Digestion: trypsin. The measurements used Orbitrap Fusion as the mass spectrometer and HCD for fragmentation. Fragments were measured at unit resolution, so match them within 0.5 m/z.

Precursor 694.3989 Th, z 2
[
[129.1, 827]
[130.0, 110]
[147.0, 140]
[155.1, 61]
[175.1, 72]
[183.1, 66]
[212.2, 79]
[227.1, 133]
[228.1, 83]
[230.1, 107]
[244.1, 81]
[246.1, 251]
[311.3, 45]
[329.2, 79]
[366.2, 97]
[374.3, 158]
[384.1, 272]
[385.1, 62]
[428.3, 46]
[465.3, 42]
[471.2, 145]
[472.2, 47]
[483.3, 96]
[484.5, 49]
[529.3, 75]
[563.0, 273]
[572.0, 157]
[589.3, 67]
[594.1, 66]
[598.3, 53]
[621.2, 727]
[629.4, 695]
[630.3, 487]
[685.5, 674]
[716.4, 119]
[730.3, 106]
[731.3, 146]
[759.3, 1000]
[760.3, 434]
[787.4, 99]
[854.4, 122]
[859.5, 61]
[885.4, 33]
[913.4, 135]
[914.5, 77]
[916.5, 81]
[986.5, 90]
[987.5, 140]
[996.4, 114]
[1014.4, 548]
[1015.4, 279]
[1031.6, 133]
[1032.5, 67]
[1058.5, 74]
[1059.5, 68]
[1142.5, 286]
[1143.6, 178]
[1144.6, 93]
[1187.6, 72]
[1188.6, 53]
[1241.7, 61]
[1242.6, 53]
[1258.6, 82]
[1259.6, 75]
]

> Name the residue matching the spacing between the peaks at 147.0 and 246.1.
Delta = 99.1; match: valine (V) (residue mass 99.1).

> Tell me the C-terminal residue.
The residue is lysine (K).

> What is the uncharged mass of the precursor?
1386.783 Da [(m/z − 1.00728) × 2].

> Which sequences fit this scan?
- SRIATTEPGTKVK (99%)

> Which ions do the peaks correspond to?
147.0 is y1, 246.1 is y2, 374.3 is y3, 629.4 is y6, 859.5 is y8, 1031.6 is y10, 1144.6 is y11, 244.1 is b2, 428.3 is b4, 529.3 is b5, 759.3 is b7, 913.4 is b9, 1014.4 is b10, 1142.5 is b11, 1241.7 is b12, 621.2 is b12²⁺, 129.1 is y1-H2O, 227.1 is b2-NH3, 996.4 is b10-H2O, 329.2 is a3, 885.4 is a9, 685.5 is p-H2O²⁺, 760.3 is b7 iso1, 914.5 is b9 iso1, 1015.4 is b10 iso1, 1032.5 is y10 iso1, 1143.6 is b11 iso1, 1242.6 is b12 iso1

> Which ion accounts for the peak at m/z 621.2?
For m/z 621.2, the assignment is b12²⁺: the first 12 residues (SRIATTEPGTKV), charge 2+.

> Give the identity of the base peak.
The signal at m/z 759.3 is annotated b7: the first 7 residues (SRIATTE), charge 1+.